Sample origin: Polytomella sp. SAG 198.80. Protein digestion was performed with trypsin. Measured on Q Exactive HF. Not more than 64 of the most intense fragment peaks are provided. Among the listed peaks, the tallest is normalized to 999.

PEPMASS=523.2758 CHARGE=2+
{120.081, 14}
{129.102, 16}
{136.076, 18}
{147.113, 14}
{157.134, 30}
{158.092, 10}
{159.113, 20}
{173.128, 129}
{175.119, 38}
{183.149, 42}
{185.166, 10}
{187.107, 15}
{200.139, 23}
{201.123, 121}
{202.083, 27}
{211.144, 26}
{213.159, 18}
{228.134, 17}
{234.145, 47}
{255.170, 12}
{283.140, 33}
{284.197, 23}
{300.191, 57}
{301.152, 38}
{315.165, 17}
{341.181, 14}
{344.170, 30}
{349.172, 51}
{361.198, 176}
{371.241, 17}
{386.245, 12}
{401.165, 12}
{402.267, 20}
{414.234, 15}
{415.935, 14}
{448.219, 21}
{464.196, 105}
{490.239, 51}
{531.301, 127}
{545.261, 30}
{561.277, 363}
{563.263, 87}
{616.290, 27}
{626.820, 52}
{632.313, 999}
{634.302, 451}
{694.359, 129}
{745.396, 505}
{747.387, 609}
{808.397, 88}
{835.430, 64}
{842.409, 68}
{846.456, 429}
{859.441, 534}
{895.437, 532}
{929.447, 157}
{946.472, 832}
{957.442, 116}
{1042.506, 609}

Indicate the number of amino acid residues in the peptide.
Residue count: 9.

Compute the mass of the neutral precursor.
1044.537 Da; that is (m/z − 1.00728) times 2.

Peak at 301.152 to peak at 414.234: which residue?
Taking the difference yields 113.082, in agreement with leucine or isoleucine (L/I), residue mass 113.084.

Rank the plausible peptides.
VSNLAAEWR, probability 99%

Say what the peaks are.
158.092 (y1-NH3); 159.113 (a2); 175.119 (y1); 187.107 (b2); 200.139 (int. NL-CO); 202.083 (int. SN); 228.134 (int. NL); 283.140 (b3-H2O); 301.152 (b3); 315.165 (int. SNL); 344.170 (y2-NH3); 361.198 (y2); 414.234 (b4); 490.239 (y3); 561.277 (y4); 632.313 (y5); 745.396 (y6); 842.409 (y7-NH3); 859.441 (y7); 929.447 (y8-NH3); 946.472 (y8)

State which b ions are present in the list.
b2, b3 and b4.

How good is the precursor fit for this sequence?
From the calculated m/z, 523.2749, an error of +1.7 ppm follows.

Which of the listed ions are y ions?
y1, y2, y3, y4, y5, y6, y7 and y8.

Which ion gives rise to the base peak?
What appears at m/z 632.313 is y5, namely the last 5 residues (AAEWR), charge 1+.